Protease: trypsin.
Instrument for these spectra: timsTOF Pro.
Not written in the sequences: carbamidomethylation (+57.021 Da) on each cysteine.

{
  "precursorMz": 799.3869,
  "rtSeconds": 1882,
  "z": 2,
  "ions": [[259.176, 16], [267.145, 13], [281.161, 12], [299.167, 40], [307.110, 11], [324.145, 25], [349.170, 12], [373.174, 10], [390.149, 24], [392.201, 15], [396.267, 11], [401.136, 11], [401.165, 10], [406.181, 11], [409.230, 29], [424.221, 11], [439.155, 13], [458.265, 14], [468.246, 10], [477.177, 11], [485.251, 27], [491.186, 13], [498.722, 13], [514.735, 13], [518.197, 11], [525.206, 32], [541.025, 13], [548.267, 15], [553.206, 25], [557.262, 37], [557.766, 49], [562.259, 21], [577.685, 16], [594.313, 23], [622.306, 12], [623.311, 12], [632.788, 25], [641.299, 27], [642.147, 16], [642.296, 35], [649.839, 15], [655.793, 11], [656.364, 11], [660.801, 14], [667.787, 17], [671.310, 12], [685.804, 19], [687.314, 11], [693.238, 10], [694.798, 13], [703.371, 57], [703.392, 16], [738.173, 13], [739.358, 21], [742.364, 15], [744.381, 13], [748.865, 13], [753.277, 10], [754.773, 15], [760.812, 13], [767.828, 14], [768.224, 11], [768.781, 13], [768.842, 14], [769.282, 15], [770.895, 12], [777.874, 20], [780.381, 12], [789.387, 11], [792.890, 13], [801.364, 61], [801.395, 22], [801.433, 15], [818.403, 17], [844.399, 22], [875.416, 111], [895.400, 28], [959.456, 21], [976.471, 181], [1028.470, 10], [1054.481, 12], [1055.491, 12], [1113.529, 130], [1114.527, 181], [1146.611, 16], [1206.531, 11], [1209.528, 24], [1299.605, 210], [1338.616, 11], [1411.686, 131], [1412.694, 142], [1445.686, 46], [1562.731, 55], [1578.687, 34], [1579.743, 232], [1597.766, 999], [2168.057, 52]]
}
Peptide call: NALWHTGDTAEQVR (prob. 0.99)
Modifications: none
Chemical formula: C68H104N22O23
Precursor error: -3.3 ppm
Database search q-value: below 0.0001
Measured neutral mass: 1596.759 Da
Residues the ladder does not order: A10-R14
Explained peaks: {"1597.766": "p", "1299.605": "y11", "976.471": "y9", "1412.694": "y12", "1113.529": "y10", "875.416": "y8", "801.364": "y7-NH3", "703.371": "y6", "557.766": "y10++ isotope", "299.167": "b3", "557.262": "y10++", "895.400": "b8", "485.251": "b4", "641.299": "y11-H2O++", "594.313": "a5", "959.456": "y9-NH3", "818.403": "y7", "742.364": "y13++", "548.267": "y10-H2O++", "498.722": "b9++", "281.161": "b3-H2O", "622.306": "b5", "780.381": "b7"}